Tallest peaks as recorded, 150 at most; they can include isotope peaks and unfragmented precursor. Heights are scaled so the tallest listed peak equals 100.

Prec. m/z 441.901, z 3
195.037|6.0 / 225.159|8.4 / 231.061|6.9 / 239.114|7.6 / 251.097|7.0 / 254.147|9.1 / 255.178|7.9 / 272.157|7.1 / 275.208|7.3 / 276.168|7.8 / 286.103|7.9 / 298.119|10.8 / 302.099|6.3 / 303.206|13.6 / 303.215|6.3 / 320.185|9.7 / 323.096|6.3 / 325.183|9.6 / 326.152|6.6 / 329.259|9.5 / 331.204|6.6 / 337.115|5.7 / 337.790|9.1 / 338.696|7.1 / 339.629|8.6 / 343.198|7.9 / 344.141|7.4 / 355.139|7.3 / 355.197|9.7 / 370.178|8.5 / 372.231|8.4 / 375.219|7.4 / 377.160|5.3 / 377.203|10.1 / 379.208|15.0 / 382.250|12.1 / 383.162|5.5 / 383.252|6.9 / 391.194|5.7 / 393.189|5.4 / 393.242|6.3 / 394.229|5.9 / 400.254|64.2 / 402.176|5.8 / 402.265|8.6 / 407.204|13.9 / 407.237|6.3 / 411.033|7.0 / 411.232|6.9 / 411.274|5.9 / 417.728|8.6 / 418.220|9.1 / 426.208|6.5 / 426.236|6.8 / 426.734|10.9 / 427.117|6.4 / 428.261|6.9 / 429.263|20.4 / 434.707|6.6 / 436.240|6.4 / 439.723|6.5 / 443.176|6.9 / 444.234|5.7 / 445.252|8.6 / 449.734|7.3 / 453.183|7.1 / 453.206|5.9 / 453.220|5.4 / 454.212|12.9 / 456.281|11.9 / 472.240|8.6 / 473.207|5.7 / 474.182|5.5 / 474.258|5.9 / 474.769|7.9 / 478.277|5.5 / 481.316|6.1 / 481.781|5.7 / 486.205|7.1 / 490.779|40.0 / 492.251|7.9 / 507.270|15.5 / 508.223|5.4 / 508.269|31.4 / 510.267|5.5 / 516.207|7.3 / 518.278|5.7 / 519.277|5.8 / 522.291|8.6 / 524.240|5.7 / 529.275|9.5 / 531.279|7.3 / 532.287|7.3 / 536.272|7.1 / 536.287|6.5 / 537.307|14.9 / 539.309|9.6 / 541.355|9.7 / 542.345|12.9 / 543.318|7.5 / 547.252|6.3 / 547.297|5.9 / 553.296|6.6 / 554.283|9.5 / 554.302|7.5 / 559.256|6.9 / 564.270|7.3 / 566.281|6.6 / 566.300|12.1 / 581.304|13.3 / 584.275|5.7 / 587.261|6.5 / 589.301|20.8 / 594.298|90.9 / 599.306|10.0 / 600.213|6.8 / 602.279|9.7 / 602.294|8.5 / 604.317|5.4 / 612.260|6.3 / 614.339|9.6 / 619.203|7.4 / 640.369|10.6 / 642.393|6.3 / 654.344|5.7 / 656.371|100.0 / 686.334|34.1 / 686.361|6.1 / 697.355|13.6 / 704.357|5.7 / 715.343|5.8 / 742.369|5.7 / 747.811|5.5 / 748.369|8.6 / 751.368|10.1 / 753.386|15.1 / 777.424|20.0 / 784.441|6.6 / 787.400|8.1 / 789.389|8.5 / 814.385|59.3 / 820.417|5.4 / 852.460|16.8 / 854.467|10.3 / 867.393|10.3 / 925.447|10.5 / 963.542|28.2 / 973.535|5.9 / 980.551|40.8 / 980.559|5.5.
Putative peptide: DDIKVDTHPVGK
Assignment confidence: confident
PTMs: none
Chemical formula: C57H94N16O20
Calculated monoisotopic mass: 1322.6830 Da
Source protein: Hpt domain-containing protein (CCNA_01278, A0A0H3C6Y4)
Residues: 133-144
Order not shown by the fragments: V10-G11
Fragment assignments:
231.061,b2
254.147,int. PVG
303.206,y3
344.141,b3
377.203,y7^2
400.254,y4
417.728,y8-H2O^2
418.220,y8-NH3^2
426.734,y8^2
453.206,int. VDTH
454.212,b8-NH3^2
472.240,b4
481.781,y9-H2O^2
490.779,y9^2
537.307,y5
553.296,b5-H2O
554.283,b5-NH3
589.301,b11^2
686.334,b6
753.386,y7
852.460,y8
963.542,y9-NH3
980.551,y9
Apparently also in the isolation window: VKDLPGVR [z=2] - b3 343.198, y4 428.261, b4 456.281, y6 656.371

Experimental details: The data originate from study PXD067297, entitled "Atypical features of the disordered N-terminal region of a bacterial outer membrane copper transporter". Taxon: Caulobacter vibrioides NA1000. The sample: strain: NA1000; medium: PYE. Digestion protease: trypsin. Instrument = timsTOF Pro.